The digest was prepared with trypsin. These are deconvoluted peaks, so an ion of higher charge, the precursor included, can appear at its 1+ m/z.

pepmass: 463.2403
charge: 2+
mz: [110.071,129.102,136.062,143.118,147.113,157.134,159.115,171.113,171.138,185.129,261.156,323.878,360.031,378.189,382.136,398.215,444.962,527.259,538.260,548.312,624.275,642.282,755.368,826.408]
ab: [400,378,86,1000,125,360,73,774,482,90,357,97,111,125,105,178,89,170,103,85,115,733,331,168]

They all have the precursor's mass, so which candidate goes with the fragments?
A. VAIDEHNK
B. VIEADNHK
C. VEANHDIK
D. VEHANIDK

Best fit: A

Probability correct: 0.99
Annotation: 110.071 immonium H | 129.102 y1-H2O | 143.118 a2 | 147.113 y1 | 157.134 int AI-CO | 171.113 b2 | 185.129 int AI | 261.156 y2 | 378.189 y6²⁺ | 382.136 int DEH | 398.215 y3 | 527.259 y4 | 624.275 y5-H2O | 642.282 y5 | 755.368 y6 | 826.408 y7